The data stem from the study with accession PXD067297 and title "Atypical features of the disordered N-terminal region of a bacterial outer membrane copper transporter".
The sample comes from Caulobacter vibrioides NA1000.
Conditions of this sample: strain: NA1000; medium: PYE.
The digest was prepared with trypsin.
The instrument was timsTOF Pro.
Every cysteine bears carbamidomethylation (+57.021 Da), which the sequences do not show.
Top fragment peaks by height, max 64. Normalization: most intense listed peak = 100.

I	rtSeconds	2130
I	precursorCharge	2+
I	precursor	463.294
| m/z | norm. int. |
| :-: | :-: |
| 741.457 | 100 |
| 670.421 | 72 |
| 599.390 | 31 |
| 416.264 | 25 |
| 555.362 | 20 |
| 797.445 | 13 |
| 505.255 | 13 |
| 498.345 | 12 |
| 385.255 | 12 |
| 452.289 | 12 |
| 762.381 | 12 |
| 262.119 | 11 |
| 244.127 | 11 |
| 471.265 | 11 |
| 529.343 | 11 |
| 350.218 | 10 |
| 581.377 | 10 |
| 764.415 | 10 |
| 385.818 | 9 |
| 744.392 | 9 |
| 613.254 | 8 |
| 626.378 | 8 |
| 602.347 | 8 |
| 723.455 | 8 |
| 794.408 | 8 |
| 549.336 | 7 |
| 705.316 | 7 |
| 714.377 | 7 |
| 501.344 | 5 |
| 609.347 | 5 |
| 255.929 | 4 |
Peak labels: [(385.255, "y3 +LPR"), (498.345, "y4 +L"), (599.390, "y5 +T"), (670.421, "y6 +A"), (741.457, "y7 +A"), (581.377, "y5-H2O"), (723.455, "y7-H2O"), (244.127, "int. AAT")]
Possible identities:
1) ALAATLLPR [very high]
Calculated monoisotopic mass: 924.5757 Da
Protein's organism: Caulobacter vibrioides
Precursor neutral mass: 924.573 Da
Order not fixed by the main ion series: A1-L2, L7-R9